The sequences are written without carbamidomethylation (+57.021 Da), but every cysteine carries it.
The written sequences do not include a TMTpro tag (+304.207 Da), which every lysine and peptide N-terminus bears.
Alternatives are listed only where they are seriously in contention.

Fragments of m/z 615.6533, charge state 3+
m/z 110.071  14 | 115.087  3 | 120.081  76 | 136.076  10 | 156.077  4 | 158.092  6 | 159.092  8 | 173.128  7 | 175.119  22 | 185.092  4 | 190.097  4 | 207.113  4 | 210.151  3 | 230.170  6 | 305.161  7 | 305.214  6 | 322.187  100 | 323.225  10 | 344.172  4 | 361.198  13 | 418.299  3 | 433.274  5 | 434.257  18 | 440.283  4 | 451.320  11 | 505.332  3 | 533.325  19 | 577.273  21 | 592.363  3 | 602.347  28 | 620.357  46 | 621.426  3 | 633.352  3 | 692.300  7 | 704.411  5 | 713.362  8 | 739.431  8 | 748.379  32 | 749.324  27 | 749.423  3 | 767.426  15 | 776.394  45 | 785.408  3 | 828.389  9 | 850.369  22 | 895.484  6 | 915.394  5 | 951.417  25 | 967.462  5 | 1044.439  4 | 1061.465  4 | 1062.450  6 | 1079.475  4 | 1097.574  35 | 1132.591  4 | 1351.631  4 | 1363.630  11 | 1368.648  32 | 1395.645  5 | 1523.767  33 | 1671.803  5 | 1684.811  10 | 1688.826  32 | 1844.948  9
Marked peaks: 175.119 (y1 +R); 322.187 (y2 +F); 713.362 (y5 +IYD); 828.389 (y6 +D); 1097.574 (y8 +IR); 433.274 (b1 +Q); 633.352 (b3 +AE); 748.379 (b4 +D); 1132.591 (b7 +IRD); 1523.767 (b10 +IYD); 158.092 (y1-NH3); 305.161 (y2-NH3); 967.462 (y7-NH3); 1395.645 (y11-NH3); 1844.948 (p); 120.081 (Imm-F); 136.076 (Imm-Y); 305.214 (tag ion)
Call: QAEDIRDIYDFR, probability 99%
Modifications: only the fixed ones; Explained intensity: 42%; Bonds covered: 7 of 11; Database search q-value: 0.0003; Source protein: Calcium/calmodulin-dependent protein kinase type 1 (Camk1, Q63450); Taxon: Rattus norvegicus; Precursor neutral mass: 1843.938 Da

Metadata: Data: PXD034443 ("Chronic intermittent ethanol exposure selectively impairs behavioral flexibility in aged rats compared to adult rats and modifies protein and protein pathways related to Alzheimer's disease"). Organism of origin: Rattus norvegicus. Recorded for this sample: material: hippocampus; time: young adult (8 weeks old at start); tmt mix: ethanol gavage and water gavage rats; fraction: 15. Digestion: trypsin. Tandem mass spectra were obtained on Q Exactive HF.